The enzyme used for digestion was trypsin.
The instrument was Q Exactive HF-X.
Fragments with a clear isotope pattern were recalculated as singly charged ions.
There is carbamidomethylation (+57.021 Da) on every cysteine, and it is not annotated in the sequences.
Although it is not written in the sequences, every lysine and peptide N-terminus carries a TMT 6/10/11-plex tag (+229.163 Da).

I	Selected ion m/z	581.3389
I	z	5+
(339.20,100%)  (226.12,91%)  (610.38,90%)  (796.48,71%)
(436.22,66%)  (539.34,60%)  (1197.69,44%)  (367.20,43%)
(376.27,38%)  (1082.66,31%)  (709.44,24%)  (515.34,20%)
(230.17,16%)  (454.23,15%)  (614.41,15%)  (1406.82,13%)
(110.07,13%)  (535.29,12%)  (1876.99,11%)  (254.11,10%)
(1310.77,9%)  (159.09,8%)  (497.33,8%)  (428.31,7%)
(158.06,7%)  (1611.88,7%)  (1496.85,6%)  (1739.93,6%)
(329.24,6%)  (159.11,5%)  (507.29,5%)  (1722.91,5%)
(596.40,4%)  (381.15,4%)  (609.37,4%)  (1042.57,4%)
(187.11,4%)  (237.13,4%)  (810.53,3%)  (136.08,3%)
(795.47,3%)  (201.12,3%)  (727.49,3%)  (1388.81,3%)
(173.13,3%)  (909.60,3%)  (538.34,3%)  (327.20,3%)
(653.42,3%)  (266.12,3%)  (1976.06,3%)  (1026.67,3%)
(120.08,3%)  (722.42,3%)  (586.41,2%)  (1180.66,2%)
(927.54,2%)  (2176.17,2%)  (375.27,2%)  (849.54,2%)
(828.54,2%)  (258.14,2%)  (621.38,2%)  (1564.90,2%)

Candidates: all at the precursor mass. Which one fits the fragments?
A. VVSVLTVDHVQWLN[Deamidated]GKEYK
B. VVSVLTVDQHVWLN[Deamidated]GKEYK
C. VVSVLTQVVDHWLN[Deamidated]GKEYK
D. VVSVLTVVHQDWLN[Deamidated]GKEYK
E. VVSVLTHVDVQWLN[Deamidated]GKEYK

The peptide is VVSVLTVVHQDWLN[Deamidated]GKEYK (D). Ion types: b and y; matched: 15 for A, 15 for B, 14 for C, 19 for D and 14 for E.

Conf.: secure
Ions assigned:
539.34  y2
1197.69  y6
376.27  y1
1082.66  y5
515.34  b3
230.17  whole tag
614.41  b4
1406.82  b11
110.07  imm H
1876.99  y11
1310.77  y7
159.09  imm W
497.33  b3-H2O
428.31  b2
1611.88  y9
1496.85  y8
1739.93  y10
329.24  b1
1722.91  y10-NH3
596.40  b4-H2O
381.15  HQD internal
810.53  b6-H2O
136.08  imm Y
727.49  b5
1388.81  b11-H2O
909.60  b7-H2O
1976.06  y12
1026.67  b8
586.41  a4
1180.66  y6-NH3
2176.17  y14
828.54  b6